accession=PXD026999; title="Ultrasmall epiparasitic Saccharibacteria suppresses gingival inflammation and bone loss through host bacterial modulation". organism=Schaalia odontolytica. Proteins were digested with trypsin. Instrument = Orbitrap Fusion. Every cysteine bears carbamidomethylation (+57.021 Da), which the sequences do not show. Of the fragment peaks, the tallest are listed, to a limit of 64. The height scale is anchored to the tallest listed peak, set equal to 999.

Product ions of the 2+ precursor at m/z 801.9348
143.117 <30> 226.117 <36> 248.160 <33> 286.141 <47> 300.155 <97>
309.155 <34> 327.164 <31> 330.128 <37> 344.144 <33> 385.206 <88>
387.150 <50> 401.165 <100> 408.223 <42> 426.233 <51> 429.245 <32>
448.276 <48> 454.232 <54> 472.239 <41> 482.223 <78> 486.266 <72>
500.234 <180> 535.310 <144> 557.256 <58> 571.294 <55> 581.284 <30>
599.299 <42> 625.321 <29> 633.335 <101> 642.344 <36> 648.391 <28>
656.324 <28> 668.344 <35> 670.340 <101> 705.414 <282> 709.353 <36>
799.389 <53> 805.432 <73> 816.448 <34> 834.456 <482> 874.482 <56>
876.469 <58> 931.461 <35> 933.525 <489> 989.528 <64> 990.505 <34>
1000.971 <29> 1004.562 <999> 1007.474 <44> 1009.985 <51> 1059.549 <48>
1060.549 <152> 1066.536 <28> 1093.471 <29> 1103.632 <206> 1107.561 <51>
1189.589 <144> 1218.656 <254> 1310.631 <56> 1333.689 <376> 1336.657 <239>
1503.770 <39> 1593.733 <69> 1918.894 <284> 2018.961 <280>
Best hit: VGIDDVAVEGISSITK 99%
PTMs: none | Elemental formula: C69H119N17O26 | Monoisotopic mass: 1601.8512 Da | Bond coverage: 11 of 15 | Observed mass: 1601.855 Da | Order taken from the database: V1-I3, S13-I14, T15-K16
Matched peaks: 1004.562 is y(10) | 933.525 is y(9) | 834.456 is y(8) | 1333.689 is y(13) | 705.414 is y(7) | 1218.656 is y(12) | 1103.632 is y(11) | 500.234 is b(5) | 535.310 is y(5) | 670.340 is b(7) | 401.165 is int(GIDD) | 300.155 is int(AVE) | 385.206 is b(4) | 482.223 is b(5)-H2O | 448.276 is y(4) | 286.141 is int(GID) | 599.299 is b(6) | 472.239 is a(5) | 330.128 is int(DDV) | 642.344 is a(7) | 816.448 is y(8)-H2O | 248.160 is y(2) | 344.144 is int(IDD) | 648.391 is y(6)